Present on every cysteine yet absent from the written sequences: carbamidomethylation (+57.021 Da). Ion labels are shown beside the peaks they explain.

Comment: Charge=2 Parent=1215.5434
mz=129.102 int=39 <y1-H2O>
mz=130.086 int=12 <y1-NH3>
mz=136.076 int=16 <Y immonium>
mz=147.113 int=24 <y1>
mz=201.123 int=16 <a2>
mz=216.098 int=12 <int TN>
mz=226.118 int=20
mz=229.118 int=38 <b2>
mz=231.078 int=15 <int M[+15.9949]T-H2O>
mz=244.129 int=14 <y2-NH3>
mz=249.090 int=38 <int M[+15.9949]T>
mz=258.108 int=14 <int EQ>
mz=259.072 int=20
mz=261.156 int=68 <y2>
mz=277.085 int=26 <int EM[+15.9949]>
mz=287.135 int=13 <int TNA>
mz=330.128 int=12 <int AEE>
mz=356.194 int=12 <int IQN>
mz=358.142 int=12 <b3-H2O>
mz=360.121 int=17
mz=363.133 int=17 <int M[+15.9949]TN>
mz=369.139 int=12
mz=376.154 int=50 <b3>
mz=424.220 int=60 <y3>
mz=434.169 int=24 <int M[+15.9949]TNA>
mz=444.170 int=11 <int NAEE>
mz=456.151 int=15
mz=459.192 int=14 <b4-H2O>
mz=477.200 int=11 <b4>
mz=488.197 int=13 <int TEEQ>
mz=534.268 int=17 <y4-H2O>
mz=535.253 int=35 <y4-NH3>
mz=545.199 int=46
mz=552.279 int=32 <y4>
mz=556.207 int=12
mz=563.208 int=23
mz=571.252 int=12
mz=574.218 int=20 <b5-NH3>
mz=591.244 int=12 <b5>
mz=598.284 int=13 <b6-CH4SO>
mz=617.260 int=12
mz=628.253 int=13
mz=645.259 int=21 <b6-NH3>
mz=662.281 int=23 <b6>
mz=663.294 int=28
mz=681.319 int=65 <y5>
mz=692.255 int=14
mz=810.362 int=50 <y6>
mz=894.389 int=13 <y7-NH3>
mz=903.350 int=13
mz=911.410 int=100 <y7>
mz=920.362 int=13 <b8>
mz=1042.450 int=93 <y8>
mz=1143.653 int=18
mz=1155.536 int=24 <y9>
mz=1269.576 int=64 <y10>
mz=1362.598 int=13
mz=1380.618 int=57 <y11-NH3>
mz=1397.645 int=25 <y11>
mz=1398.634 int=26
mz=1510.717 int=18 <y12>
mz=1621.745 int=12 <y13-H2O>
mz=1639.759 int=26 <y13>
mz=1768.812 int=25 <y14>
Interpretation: VEM[+15.9949]TNAEEIQNLMTEEQYNK
Chance of being right: 99%
Could also be: -
Theoretical neutral mass: 2429.0727 Da; Precursor error: -0.2 ppm; Backbone bonds with an ion: 18 of 19; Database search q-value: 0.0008; Measured neutral mass: 2429.072 Da

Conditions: Species listed for the study: Spodoptera frugiperda and Trichoplusia ni. Protease used: trypsin. Fragment m/z values are singly charged equivalents where a charge could be assigned, and as recorded otherwise.